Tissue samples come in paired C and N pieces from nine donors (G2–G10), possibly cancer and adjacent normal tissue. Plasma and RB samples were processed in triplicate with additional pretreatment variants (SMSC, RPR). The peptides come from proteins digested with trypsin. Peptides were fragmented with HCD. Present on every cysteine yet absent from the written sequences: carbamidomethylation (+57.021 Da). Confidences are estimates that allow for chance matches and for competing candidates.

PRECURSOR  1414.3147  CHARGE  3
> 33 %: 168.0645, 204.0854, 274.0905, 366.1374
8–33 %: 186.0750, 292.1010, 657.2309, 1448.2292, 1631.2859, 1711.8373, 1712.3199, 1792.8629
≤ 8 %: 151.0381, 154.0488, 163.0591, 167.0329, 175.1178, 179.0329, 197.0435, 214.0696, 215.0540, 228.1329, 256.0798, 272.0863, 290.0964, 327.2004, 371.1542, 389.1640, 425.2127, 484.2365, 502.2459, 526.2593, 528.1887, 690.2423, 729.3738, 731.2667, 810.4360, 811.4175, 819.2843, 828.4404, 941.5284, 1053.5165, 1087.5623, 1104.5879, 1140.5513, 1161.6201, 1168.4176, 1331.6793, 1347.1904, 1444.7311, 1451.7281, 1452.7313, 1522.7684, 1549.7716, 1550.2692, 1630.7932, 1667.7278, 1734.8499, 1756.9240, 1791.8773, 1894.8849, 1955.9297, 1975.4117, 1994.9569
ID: SDSVILNVLYGPDAPTISPLN[+1548.5448]TSYR (90%)
Modified residues: an N-glycan of composition HexNAc3Hex4NeuAc1 on N21 | Molecular formula: C179H286N34O83 | Monoisotopic mass: 4239.9204 Da | Backbone bonds with an ion: 12 of 24 | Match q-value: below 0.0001 | Measured neutral mass: 4239.922 Da
Annotation:
y_1	175.12
y_3	425.21
y_4	526.26
b_3	290.10
b_4	389.16
b_5	502.25
b_7	729.37
b_8	828.44
b_9	941.53
b_10	1104.59
b_11	1161.62
b_14	1444.73
b_3-18	272.09
b_4-18	371.15
b_5-18	484.24
b_8-18	810.44
b_8-17	811.42
b_10-17	1087.56
ox HexNAc-2H2O	168.06
ox HexNAc-H2O	186.08
ox HexNAc	204.09
ox NeuAc-H2O	274.09
ox NeuAc	292.10
ox HexHexNAc	366.14
ox Hex2HexNAc	528.19
ox HexHexNAcNeuAc	657.23
Y1^2	1448.23
Y2^2	1549.77
Y3^2	1630.79
internal-LN	228.13
internal-LNV	327.20
Y2^2 13C	1550.27
Y3^2 13C	1631.29